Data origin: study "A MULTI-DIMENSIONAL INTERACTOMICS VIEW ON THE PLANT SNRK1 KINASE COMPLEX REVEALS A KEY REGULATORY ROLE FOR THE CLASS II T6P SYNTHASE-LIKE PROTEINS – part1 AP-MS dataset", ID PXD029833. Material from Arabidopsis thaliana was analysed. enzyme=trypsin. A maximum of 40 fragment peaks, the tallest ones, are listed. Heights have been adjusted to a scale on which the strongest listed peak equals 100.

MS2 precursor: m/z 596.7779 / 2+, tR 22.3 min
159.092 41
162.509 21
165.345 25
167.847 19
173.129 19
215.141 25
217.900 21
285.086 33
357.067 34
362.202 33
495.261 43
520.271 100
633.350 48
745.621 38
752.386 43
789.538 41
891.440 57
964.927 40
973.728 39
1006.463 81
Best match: WDEEISASQK - 0.99
Modified residues: none | Precursor error: +0.4 ppm | Intensity explained: 45% | Bonds covered: 5 of 9 | Observed mass: 1191.541 Da | Order not shown by the fragments: S6-A7, S8-K10
Peak annotations: 159.092 immonium W, 362.202 y3, 520.271 y5, 633.350 y6, 891.440 y8, 1006.463 y9